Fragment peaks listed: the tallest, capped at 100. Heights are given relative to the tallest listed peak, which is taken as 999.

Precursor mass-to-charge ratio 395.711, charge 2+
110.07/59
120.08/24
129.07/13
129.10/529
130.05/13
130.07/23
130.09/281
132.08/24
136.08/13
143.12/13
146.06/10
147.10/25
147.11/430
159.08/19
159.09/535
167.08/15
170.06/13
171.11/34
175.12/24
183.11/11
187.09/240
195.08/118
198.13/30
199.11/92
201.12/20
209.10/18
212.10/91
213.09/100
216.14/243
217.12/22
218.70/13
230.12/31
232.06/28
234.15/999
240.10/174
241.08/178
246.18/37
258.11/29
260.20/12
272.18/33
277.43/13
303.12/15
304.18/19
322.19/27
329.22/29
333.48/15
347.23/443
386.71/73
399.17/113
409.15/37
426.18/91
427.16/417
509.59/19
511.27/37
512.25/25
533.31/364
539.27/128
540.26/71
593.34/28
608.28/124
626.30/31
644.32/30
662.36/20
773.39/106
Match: QEWLSK [near certain]
Modifications: none
Formula: C36H55N9O11
Intensity explained: 74%
Bond coverage: 5 of 5
Observed mass: 789.407 Da
What each peak is:
* 129.10 = y1-H2O+
* 130.09 = y1-NH3+
* 147.11 = y1+
* 159.09 = W immonium
* 183.11 = internal-LS-H2O
* 201.12 = internal-LS
* 216.14 = y2-H2O+
* 217.12 = y2-NH3+
* 230.12 = a2+
* 234.15 = y2+
* 240.10 = b2-H2O+
* 241.08 = b2-NH3+
* 258.11 = b2+
* 329.22 = y3-H2O+
* 347.23 = y3+
* 386.71 = precursor-H2O++
* 426.18 = b3-H2O+
* 427.16 = b3-NH3+
* 533.31 = y4+
* 539.27 = b4-H2O+
* 626.30 = b5-H2O+
* 662.36 = y5+

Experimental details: Material from Homo sapiens was analysed. The protein sample was treated with trypsin for digestion. Fragmentation technique: HCD.